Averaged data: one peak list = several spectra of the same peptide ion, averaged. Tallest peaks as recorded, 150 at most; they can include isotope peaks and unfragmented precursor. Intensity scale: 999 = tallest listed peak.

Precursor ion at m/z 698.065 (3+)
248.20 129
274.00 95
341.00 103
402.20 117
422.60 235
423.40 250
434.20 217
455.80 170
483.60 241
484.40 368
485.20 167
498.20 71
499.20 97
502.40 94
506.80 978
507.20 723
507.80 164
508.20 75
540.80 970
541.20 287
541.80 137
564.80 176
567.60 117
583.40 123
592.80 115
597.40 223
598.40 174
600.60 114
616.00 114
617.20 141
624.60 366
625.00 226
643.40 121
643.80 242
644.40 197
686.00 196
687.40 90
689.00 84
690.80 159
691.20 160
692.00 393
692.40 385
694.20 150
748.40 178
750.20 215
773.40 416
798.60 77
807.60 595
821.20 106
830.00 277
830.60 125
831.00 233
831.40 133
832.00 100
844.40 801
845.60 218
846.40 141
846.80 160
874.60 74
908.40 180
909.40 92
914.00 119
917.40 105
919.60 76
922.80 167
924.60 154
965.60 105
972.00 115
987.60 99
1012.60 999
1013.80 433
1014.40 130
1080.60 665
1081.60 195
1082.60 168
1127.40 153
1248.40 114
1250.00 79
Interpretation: LRLDVPITGDPAPTVIWTK [0.99]
Modified residues: none
Formula: C97H158N24O27
Intensity explained: 49%
Identified fragments:
1012.60,y9
506.80,y9++
540.80,b10++
844.40,y7
1080.60,b10
807.60,b7
773.40,b15++
692.00,prec-H2O+++
624.60,b12++
830.00,b16++
643.80,y12++
483.60,b9++
597.40,b5
845.60,y7 iso1
434.20,y3
1081.60,b10 iso1
748.40,y14++
564.80,y10++
248.20,y2
914.00,b17-H2O++
592.80,y11++
616.00,b12-H2O++
965.60,b9

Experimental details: Source organism: Danio rerio. Fragmentation | CID. Fragment masses are of low resolution, good to about 0.5 m/z.